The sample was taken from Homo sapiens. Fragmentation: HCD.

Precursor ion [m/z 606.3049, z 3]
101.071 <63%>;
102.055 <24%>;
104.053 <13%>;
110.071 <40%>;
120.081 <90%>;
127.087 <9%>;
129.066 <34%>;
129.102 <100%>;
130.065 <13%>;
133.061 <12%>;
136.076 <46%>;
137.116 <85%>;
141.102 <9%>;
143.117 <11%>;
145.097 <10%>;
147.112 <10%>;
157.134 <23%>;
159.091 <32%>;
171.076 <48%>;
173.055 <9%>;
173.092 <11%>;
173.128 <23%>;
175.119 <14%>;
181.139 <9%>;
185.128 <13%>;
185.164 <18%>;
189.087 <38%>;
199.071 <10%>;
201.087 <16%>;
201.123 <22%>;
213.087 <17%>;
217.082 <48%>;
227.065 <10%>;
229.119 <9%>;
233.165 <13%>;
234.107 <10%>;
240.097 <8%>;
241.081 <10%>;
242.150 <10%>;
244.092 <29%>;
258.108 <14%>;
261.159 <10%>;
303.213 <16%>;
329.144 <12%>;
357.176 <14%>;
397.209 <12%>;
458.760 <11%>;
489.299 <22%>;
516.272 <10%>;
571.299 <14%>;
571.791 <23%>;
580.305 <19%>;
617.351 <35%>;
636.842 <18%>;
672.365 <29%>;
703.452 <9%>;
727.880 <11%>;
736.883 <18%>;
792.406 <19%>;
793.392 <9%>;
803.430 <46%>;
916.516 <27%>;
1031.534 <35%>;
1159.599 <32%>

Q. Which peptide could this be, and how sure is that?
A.
#1 TDQEAIQDLWQWRK 0.99

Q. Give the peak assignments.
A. Imm-Q (101.071), Imm-E (102.055), y1-H2O (129.102), y1 (147.112), Imm-W (159.091), a2 (189.087), b2-H2O (199.071), b2 (217.082), y2 (303.213), QEA internal (329.144), IQD internal (357.176), y6^2 (458.760), y3 (489.299), y7^2 (516.272), y8-H2O^2 (571.299), y8-NH3^2 (571.791), y8^2 (580.305), y4 (617.351), y9^2 (636.842), y10^2 (672.365), y11-H2O^2 (727.880), y11^2 (736.883), y12-NH3^2 (792.406), y5 (803.430), y6 (916.516), y7 (1031.534), y8 (1159.599)

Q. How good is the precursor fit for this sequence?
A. Error +1.4 ppm vs. calculated m/z 606.3041.

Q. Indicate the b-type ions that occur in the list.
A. b2.

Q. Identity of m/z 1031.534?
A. At m/z 1031.534: y7, corresponding to the last 7 residues (DLWQWRK), charge 1+.